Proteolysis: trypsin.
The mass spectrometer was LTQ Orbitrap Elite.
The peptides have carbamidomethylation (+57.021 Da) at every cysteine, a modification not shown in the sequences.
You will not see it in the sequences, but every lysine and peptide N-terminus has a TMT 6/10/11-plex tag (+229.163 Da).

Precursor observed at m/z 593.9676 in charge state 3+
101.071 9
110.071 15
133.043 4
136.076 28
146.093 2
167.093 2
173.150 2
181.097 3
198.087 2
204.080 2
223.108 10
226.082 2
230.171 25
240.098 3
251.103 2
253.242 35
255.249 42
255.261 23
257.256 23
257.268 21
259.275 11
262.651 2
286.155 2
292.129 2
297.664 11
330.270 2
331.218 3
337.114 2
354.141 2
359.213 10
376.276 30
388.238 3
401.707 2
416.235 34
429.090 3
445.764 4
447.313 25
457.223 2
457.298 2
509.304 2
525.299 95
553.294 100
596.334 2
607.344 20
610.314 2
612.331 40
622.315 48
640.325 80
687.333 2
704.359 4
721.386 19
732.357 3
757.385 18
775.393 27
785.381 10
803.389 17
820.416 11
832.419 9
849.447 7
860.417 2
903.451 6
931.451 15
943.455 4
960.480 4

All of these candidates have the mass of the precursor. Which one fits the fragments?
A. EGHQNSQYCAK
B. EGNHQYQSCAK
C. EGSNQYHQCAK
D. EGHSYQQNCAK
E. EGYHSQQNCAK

Answer: D (EGHSYQQNCAK). Count the b and y ions that match: 6 for A, 5 for B, 5 for C, 11 for D and 9 for E.

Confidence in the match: 99%
Fragment matches: 101.071 imm(Q); 110.071 imm(H); 133.043 imm(C(cam)); 136.076 imm(Y); 223.108 int(SY-28); 230.171 cleaved tag; 251.103 int(SY); 292.129 int(YQ); 331.218 a1; 359.213 b1; 376.276 y1; 388.238 a2; 416.235 b2; 447.313 y2; 457.223 b6-18^2+; 525.299 a3; 553.294 b3; 607.344 y3; 612.331 a4; 622.315 b4-18; 640.325 b4; 704.359 y4-17; 721.386 y4; 775.393 a5; 785.381 b5-18; 803.389 b5; 832.419 y5-17; 849.447 y5; 903.451 a6; 931.451 b6; 960.480 y6-17